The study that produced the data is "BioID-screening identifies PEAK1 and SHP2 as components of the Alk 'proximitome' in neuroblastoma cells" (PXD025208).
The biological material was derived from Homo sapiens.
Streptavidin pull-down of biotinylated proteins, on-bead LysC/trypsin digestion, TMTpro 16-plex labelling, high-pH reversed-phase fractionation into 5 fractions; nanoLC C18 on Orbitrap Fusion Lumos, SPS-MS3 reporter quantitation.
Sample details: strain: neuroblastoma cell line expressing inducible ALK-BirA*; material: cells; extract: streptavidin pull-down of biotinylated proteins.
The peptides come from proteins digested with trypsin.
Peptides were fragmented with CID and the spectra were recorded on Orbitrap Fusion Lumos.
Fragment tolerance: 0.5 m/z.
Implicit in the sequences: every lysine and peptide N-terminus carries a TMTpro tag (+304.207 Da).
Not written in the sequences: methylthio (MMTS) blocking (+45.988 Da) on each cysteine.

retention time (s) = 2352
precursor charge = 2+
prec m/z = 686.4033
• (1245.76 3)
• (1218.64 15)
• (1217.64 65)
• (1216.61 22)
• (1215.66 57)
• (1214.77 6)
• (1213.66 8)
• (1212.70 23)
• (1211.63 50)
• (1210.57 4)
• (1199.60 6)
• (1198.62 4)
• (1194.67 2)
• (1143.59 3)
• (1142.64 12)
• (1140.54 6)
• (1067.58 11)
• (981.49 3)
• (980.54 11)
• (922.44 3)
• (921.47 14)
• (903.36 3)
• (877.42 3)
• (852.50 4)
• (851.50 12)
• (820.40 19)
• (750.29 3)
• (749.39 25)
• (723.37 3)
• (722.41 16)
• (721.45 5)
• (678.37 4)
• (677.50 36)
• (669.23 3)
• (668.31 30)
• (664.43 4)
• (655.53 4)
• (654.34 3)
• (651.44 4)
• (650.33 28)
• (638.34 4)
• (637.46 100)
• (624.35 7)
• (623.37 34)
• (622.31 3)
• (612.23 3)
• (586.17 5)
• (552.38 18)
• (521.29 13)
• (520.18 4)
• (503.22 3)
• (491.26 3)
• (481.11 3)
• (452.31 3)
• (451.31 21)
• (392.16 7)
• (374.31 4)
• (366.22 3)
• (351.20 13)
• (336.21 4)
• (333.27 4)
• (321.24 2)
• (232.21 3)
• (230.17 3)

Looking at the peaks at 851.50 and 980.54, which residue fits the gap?
Delta = 129.04; match: glutamate (E) (residue mass 129.04).

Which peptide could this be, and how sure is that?
- SEEVATK: 99%

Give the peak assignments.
{"392.16": "b1", "451.31": "y1", "452.31": "y1 13C", "503.22": "b2-H2O", "521.29": "b2", "552.38": "y2", "622.31": "a3", "623.37": "y3", "624.35": "y3 13C", "650.33": "b3", "651.44": "b3 13C", "677.50": "precursor-H2O^2", "721.45": "a4", "722.41": "y4", "723.37": "y4 13C", "749.39": "b4", "750.29": "b4 13C", "820.40": "b5", "851.50": "y5", "852.50": "y5 13C", "903.36": "b6-H2O", "921.47": "b6", "922.44": "b6 13C", "980.54": "y6", "981.49": "y6 13C"}

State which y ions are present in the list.
y1, y2, y3, y4, y5 and y6.